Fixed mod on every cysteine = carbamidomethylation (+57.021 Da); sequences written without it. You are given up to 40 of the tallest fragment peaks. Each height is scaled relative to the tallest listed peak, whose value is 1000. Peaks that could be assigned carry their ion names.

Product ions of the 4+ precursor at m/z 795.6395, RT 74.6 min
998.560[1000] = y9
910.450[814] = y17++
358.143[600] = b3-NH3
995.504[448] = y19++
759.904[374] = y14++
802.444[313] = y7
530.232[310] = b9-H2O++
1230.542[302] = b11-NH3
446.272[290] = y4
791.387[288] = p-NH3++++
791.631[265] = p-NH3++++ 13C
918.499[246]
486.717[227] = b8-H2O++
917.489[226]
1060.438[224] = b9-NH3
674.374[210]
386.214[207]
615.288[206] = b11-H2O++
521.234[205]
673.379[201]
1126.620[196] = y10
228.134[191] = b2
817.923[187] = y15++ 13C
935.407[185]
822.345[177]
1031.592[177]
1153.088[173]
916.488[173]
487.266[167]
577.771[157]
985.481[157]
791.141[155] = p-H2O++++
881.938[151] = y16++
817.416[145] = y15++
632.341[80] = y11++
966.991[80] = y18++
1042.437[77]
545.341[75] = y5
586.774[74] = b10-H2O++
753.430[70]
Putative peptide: QVM(ox)VYTHDSIGLGEDGPTHQPVEQVASLR
Assignment confidence: 99%
Next best: none
Modifications: oxidation on M3
Chemical formula: C136H215N39O47S
Calculated mass: 3178.5353 Da
Error: -2.0 ppm
Intensity explained: 71%
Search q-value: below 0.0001
Protein: Transketolase 1 (tktA, P27302)
Measured neutral mass: 3178.529 Da

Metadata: Source organism: Escherichia coli. Benchmark for protein-based stable isotope probing (Protein-SIP) algorithms. Escherichia coli was grown to near-complete labeling on M9 glucose in which 1% or 10% of the glucose was single-carbon (13C2) or fully labeled (13C1-6) 13C glucose, in triplicate cultures. Labeled cells were then mixed with unlabeled cells at fixed ratios (50% to 99% unlabeled) to test quantification of partial labeling. Protein cleavage by trypsin. MS instrument: Q Exactive Plus | fragmentation: HCD.